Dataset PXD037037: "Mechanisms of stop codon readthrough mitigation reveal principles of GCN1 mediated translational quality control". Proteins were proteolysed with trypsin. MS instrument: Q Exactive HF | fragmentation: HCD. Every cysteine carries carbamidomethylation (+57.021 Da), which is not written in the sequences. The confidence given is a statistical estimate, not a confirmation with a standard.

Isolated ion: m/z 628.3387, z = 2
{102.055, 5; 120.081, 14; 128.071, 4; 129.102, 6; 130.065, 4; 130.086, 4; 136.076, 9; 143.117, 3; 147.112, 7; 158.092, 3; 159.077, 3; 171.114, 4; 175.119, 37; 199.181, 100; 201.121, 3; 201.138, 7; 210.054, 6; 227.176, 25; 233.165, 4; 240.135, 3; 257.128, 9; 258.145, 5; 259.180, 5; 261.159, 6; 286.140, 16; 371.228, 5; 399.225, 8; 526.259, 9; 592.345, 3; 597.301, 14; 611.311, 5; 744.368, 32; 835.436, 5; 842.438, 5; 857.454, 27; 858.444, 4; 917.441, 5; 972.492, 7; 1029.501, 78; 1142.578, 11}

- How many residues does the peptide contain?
  11 residues in total.

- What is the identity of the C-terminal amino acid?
  It is arginine (R).

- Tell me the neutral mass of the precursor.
  1254.663 Da = 2 × (m/z − 1.00728).

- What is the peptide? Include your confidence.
  IIGDIFAYTSR, 0.99

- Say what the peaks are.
    120.081 F immonium
  136.076 Y immonium
  143.117 IG-CO internal
  158.092 y1-NH3
  171.114 IG internal
  175.119 y1
  199.181 a2
  227.176 b2
  233.165 IF-CO internal
  261.159 IF internal
  286.140 IGD internal
  371.228 a4
  399.225 b4
  526.259 y4
  597.301 y5
  744.368 y6
  857.454 y7
  1029.501 y9
  1142.578 y10

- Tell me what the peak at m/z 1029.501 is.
  The peak at m/z 1029.501 is assigned to y9, which represents the last 9 residues (GDIFAYTSR), charge 1+.

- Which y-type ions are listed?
  y1, y4, y5, y6, y7, y9 and y10.